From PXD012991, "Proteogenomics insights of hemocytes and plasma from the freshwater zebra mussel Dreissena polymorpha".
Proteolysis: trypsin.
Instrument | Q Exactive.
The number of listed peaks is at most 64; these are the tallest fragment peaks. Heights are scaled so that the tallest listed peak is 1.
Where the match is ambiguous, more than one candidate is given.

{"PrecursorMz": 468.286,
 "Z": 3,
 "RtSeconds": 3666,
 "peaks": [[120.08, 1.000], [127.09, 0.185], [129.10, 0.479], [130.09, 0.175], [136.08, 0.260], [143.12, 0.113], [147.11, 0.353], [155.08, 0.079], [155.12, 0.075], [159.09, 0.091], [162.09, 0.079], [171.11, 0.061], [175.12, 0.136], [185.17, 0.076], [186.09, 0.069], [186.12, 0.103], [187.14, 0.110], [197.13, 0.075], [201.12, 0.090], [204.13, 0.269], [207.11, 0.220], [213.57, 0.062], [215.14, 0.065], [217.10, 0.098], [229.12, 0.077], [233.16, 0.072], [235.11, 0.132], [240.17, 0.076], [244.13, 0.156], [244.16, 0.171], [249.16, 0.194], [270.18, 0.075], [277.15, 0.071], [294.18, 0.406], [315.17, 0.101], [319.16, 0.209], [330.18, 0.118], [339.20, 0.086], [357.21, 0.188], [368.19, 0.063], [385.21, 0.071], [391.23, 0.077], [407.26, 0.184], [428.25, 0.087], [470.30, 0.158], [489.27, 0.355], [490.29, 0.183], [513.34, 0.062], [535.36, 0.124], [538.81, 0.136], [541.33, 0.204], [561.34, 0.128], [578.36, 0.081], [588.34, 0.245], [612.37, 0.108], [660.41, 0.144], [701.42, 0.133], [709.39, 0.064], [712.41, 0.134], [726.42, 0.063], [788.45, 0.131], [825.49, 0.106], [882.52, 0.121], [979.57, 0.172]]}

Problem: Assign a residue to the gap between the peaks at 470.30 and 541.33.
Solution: The residue mass of alanine (A) is 71.04, which matches the gap of 71.03.

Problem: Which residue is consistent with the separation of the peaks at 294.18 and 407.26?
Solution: A residue mass of 113.08, that of leucine or isoleucine (L/I), matches the observed gap of 113.08.

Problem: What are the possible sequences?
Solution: KDLLAANVK[Carbamyl]IFK (highly likely)

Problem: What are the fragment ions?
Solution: 120.08 imm(F), 129.10 y1-H2O, 130.09 y1-NH3, 147.11 y1, 186.09 internal AN, 201.12 internal DL-CO, 204.13 y3 2+, 229.12 internal DL, 244.13 b2, 277.15 y2-NH3, 294.18 y2, 339.20 b3-H2O, 357.21 b3, 407.26 y3, 470.30 b4, 490.29 b9-NH3 2+, 513.34 a5, 541.33 b5, 561.34 y4-NH3, 578.36 y4, 612.37 b6, 660.41 y5-NH3, 709.39 b7-NH3, 726.42 b7, 825.49 b8, 979.57 b9-NH3

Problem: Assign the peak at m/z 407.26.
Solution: That's y3 at m/z 407.26, in other words the last 3 residues (IFK), charge 1+.

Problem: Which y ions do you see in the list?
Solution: y1, y2, y3 and y4.

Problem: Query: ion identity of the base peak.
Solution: The peak at m/z 120.08 comes from imm(F), that is, the immonium ion of phenylalanine.

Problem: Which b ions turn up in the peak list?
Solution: b2, b3, b4, b5, b6, b7 and b8.